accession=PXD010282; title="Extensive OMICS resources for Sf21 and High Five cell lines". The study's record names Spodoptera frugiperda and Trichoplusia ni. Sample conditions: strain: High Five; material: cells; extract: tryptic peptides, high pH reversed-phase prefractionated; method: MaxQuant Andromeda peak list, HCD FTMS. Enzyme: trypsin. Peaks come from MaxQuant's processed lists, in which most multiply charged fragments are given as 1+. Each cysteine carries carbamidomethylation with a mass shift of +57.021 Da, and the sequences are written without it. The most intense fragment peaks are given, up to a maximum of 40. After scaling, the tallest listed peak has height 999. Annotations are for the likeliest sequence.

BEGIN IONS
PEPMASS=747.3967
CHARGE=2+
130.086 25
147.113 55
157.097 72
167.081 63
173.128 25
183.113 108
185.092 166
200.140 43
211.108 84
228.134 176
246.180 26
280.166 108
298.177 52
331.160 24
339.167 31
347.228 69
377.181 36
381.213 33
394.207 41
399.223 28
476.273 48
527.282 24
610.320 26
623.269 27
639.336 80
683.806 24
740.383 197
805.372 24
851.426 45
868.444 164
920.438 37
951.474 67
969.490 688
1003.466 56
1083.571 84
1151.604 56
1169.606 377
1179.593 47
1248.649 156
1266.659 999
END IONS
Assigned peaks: 130.086 y1-NH3, 147.113 y1, 157.097 int. PS-CO, 167.081 int. PS-H2O, 185.092 int. PS, 200.140 a2, 211.108 b2-NH3, 228.134 b2, 246.180 y2, 280.166 int. PSI-H2O, 298.177 int. PSI, 331.160 int. TQT, 347.228 y3, 394.207 b4-H2O, 399.223 int. PSIT, 476.273 y4, 527.282 int. PSITQ, 639.336 y5, 740.383 y6, 868.444 y7, 951.474 y8-H2O, 969.490 y8, 1151.604 y10-H2O, 1169.606 y10, 1248.649 y11-H2O, 1266.659 y11
Sequence: LNPSITQTYETVK
Probability: 0.99
Modified residues: none | Elemental formula: C66H108N16O23 | Error: +1.0 ppm | Matched intensity: 87% | Bond coverage: 10 of 12 | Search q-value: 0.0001 | Protein match: LOW QUALITY PROTEIN: laminin subunit alpha (LOC113499980, A0A7E5W722)